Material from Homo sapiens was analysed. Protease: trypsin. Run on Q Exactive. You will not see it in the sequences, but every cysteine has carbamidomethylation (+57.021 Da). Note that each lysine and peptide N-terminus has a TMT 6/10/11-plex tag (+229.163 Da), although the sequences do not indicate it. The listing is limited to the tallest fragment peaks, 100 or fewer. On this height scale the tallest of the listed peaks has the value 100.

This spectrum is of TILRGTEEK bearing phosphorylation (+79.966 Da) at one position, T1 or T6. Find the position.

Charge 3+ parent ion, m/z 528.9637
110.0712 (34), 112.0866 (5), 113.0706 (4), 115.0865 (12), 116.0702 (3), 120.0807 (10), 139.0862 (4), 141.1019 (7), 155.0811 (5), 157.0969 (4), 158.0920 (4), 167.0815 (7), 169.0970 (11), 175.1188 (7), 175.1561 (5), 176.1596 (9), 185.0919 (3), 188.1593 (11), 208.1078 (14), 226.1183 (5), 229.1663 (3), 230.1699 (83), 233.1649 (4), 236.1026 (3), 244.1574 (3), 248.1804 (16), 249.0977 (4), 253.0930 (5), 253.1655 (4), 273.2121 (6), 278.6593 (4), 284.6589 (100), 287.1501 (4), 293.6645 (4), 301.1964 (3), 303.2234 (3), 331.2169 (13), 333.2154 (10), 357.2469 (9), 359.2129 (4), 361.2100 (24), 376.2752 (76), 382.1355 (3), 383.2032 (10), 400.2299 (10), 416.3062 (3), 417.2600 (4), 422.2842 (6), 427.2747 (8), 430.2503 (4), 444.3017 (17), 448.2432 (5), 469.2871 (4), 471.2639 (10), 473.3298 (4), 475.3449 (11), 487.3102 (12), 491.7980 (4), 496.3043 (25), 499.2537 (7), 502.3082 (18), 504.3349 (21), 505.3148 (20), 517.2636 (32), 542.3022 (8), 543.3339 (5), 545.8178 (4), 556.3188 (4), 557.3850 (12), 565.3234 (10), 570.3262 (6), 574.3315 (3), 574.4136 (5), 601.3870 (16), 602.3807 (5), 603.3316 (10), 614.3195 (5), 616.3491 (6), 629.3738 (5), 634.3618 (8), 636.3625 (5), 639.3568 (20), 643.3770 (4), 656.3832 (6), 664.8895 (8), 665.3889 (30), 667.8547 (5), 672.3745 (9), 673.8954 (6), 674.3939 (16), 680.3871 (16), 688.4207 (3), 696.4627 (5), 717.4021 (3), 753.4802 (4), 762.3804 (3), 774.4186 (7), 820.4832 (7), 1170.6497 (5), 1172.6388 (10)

For b1 at 331.2169, b2 at 444.3017 and b3 at 557.3850, T6 gives a match and placement on T1 gives none. The modification is located at T6, i.e. TILRGT(+79.97)EEK.

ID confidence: 0.99
Assignments: 230.1699 is whole tag, 376.2752 is y1, 496.3043 is prec-H3PO4³⁺, 505.3148 is y2, 444.3017 is b2, 331.2169 is b1, 487.3102 is y2-H2O, 557.3850 is b3, 357.2469 is b4²⁺, 427.2747 is b6-H3PO4²⁺, 634.3618 is y3, 774.4186 is y5-H3PO4, 616.3491 is y3-H2O, 112.0866 is imm R-NH3, 696.4627 is b4-NH3, 556.3188 is b8-H3PO4²⁺, 491.7980 is b7-H3PO4²⁺, 753.4802 is b5-NH3, 253.1655 is y2²⁺, 244.1574 is y2-H2O²⁺, 717.4021 is y4-H3PO4, 416.3062 is a2, 303.2234 is a1